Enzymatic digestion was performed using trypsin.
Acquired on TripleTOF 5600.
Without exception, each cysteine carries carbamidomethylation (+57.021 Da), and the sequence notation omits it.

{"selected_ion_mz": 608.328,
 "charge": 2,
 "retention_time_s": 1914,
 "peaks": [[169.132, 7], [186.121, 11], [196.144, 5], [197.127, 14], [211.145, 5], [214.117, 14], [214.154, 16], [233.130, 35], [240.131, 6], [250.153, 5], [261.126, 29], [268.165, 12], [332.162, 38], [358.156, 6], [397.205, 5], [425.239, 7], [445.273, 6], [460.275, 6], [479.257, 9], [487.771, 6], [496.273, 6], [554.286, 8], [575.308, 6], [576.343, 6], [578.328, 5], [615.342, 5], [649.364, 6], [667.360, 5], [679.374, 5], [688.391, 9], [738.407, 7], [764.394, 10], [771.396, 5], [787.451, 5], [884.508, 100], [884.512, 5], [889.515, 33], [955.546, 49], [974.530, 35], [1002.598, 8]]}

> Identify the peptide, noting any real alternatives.
M[Oxidation]IAPVIDELAK [99%]

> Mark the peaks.
y8 884.51, y9 955.55, b3 332.16, a2 233.13, b2 261.13, b2-CH4SO 197.13, b3-CH4SO 268.17, y6 688.39, internal PVID 425.24, y5 575.31, y4 460.28, y7 787.45, internal PVIDEL 667.36

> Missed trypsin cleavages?
It has none.